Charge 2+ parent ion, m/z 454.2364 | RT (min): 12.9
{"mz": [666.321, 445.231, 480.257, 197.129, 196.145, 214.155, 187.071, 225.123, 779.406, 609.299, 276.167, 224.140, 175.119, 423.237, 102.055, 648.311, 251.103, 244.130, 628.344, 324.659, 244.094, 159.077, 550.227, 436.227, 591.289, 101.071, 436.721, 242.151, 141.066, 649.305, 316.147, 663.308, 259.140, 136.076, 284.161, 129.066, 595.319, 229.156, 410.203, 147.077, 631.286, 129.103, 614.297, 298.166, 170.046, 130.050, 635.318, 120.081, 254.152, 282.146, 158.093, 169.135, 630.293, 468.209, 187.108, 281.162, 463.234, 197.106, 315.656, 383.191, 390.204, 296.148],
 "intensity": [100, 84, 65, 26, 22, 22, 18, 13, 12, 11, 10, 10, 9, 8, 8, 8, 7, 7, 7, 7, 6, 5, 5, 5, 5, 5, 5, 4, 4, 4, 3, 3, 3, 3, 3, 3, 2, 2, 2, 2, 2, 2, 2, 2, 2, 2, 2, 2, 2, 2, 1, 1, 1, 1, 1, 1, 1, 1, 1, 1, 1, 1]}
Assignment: QLGEGFTR
Reliability: 99%
Mods: none
Elemental formula: C39H62N12O13
Calculated mass: 906.4559 Da
Share of listed intensity explained: 76%
Backbone bonds with an ion: 7 of 7
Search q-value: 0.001
Residues the ladder does not order: none
Labelled peaks:
* 175.119 = y1
* 276.167 = y2
* 423.237 = y3
* 480.257 = y4
* 609.299 = y5
* 666.321 = y6
* 779.406 = y7
* 390.204 = y7²⁺
* 242.151 = b2
* 158.093 = y1-NH3
* 259.140 = y2-NH3
* 463.234 = y4-NH3
* 591.289 = y5-H2O
* 296.148 = y5-H2O²⁺
* 648.311 = y6-H2O
* 324.659 = y6-H2O²⁺
* 224.140 = b2-H2O
* 225.123 = b2-NH3
* 281.162 = b3-H2O
* 282.146 = b3-NH3
* 410.203 = b4-H2O
* 468.209 = b5-NH3
* 614.297 = b6-H2O
* 101.071 = a1
* 214.155 = a2
* 445.231 = parent-H2O²⁺
* 159.077 = int GE-CO
* 187.071 = int GE
* 244.094 = int GEG
* 102.055 = E immonium
* 120.081 = F immonium

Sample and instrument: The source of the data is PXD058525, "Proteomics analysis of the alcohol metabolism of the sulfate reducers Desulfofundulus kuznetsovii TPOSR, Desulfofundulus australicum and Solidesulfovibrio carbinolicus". The protease used was trypsin. Recorded with HCD fragmentation (instrument: Orbitrap Exploris 480).